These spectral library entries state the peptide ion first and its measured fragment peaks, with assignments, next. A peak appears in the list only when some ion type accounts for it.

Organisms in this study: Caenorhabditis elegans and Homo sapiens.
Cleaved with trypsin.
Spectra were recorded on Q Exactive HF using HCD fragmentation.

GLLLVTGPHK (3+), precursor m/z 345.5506
	72.081   18 <imm. V>
	74.061   2 <y1++>
	84.081   9 <imm. K-NH3>
	86.097   100 <imm. L/I>
	110.072   5 <imm. H>
	129.103   8 <y1-H2O+>
	130.086   5 <y1-NH3+>
	143.118   72 <a2+>
	147.113   12 <y1+>
	171.113   15 <b2+>
	173.128   2 <VT-CO internal>
	185.165   14 <LV-CO internal>
	199.181   32 <LL-CO internal>
	201.123   3 <VT internal>
	207.123   2 <PH-CO internal>
	213.161   3 <LV internal>
	227.175   15 <LL internal>
	235.119   4 <PH internal>
	266.161   4 <y2-H2O+>
	270.148   2 <y5++>
	292.139   2 <GPH internal>
	319.683   2 <y6++>
	363.212   1 <y3-H2O+>
	381.224   6 <y3+>
	393.188   4 <TGPH internal>
	438.247   9 <y4+>
	521.276   2 <y5-H2O+>
	539.295   20 <y5+>
	620.354   3 <y6-H2O+>
	638.364   15 <y6+>
	751.446   5 <y7+>
P(correct): 99%